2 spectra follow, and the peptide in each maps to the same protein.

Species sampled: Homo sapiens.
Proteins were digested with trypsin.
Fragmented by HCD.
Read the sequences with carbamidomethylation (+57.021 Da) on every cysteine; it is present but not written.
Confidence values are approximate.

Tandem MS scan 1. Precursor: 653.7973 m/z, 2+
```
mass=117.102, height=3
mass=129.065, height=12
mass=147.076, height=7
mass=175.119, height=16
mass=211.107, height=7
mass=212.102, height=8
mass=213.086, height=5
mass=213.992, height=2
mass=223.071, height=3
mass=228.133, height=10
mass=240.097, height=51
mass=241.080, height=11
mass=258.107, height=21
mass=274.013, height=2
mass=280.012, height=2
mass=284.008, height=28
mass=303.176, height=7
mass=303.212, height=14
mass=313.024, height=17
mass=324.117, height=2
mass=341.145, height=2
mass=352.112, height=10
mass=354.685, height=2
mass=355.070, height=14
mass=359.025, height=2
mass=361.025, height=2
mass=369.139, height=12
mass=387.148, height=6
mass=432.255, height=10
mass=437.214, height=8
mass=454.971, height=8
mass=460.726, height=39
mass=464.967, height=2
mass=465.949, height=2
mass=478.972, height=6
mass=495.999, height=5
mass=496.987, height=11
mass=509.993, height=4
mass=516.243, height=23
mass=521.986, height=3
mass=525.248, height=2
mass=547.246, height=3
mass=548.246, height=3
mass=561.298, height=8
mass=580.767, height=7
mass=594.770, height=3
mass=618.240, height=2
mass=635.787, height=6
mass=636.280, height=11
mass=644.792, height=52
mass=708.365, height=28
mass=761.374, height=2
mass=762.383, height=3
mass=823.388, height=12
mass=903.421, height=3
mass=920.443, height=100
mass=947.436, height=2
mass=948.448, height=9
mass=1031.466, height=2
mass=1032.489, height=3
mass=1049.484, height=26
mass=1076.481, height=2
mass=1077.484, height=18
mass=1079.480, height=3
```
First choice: EQEPDFEEKR
Confidence: secure, 99%
Other contenders: none close
Peak assignments: y1 = 175.119 | int PD = 213.086 | b2-H2O = 240.097 | b2-NH3 = 241.080 | b2 = 258.107 | y2 = 303.212 | y5 2+ = 354.685 | b3-H2O = 369.139 | b3 = 387.148 | y3 = 432.255 | y7 2+ = 460.726 | y8-H2O 2+ = 516.243 | y8 2+ = 525.248 | y4 = 561.298 | y9-NH3 2+ = 580.767 | int PDFEE = 618.240 | precursor-H2O 2+ = 644.792 | y5 = 708.365 | y6 = 823.388 | y7-NH3 = 903.421 | y7 = 920.443 | y8-H2O = 1031.466 | y8 = 1049.484

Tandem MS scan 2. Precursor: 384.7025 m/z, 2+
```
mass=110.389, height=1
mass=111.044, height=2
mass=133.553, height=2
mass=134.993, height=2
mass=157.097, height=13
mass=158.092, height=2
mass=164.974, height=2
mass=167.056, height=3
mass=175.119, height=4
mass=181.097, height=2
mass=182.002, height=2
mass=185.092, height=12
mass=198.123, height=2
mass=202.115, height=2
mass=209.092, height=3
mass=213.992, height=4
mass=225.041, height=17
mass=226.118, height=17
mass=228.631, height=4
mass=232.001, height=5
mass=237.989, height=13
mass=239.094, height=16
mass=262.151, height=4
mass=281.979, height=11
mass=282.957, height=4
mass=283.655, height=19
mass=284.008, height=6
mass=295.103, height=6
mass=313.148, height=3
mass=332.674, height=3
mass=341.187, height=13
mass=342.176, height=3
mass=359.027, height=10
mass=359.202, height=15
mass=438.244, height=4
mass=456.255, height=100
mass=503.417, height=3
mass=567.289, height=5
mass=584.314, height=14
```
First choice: SPQPPSR
Confidence: secure, 99%
Other contenders: none close
Peak assignments: a2 = 157.097 | y1-NH3 = 158.092 | y1 = 175.119 | b2 = 185.092 | int PQ-CO = 198.123 | int PQ = 226.118 | y4 2+ = 228.631 | y2 = 262.151 | y5-H2O 2+ = 283.655 | b3 = 313.148 | y6-NH3 2+ = 332.674 | y6 2+ = 341.187 | y3-NH3 = 342.176 | y3 = 359.202 | y4-H2O = 438.244 | y4 = 456.255 | y5-NH3 = 567.289 | y5 = 584.314

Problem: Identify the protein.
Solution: Zinc finger CCCH domain-containing protein 18 (ZC3H18, Q86VM9).

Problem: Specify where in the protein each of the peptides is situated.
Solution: EQEPDFEEKR (320-329), SPQPPSR (487-493).

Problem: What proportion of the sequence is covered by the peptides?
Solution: Sequence coverage is 2% (17 of 953 residues).